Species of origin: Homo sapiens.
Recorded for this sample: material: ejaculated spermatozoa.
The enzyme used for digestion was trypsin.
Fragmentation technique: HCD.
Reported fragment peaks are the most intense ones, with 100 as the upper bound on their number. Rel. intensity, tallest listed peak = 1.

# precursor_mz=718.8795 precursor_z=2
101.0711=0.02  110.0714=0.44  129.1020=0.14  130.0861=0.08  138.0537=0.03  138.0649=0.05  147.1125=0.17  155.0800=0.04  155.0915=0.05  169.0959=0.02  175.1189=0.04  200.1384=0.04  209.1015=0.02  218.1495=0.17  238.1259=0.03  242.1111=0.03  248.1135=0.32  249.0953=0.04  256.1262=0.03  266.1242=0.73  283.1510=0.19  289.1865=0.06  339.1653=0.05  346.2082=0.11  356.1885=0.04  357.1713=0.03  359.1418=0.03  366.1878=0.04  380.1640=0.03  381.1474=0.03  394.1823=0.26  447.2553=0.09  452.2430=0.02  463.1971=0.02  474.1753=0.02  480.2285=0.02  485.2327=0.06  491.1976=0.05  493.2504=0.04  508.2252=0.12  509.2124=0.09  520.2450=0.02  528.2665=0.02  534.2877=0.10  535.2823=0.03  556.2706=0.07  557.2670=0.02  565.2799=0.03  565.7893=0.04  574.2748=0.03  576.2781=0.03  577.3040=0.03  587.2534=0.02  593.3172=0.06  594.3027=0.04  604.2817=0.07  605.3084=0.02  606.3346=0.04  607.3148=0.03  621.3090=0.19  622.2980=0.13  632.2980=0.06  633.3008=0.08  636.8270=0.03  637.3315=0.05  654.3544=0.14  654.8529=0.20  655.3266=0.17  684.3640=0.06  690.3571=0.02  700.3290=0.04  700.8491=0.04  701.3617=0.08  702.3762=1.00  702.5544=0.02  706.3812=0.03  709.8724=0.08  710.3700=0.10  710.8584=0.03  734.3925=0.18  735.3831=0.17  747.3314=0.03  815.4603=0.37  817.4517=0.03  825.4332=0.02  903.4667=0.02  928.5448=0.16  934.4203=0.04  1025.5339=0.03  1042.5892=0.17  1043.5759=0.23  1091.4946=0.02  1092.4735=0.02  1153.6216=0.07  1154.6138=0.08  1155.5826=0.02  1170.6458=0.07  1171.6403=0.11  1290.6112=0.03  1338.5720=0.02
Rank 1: GAHQN[Deamidated]IIPASTGAAK
ID confidence: 0.98
Also possible: none in contention
Mods: deamidation on N5; Calculated mass: 1435.7419 Da; Bonds covered: 12 of 14; Protein's organism: Homo sapiens; Measured neutral mass: 1435.744 Da; Order taken from the database: G1-A2, P8-A9
What each peak is:
147.1125 y1
218.1495 y2
289.1865 y3
346.2082 y4
447.2553 y5
534.2877 y6
702.3762 y8
815.4603 y9
928.5448 y10
1043.5759 y11
1171.6403 y12
654.8529 y13^2
266.1242 b3
394.1823 b4
509.2124 b5
622.2980 b6
735.3831 b7
903.4667 b9
129.1020 y1-H2O
130.0861 y1-NH3
200.1384 y2-H2O
684.3640 y8-H2O
1153.6216 y12-H2O
1154.6138 y12-NH3
248.1135 b3-H2O
491.1976 b5-H2O
604.2817 b6-H2O
101.0711 a2
366.1878 a4
594.3027 a6
709.8724 precursor-H2O^2
710.3700 precursor-NH3^2
169.0959 internal PA
209.1015 internal AH
485.2327 internal PASTGA
110.0714 imm. H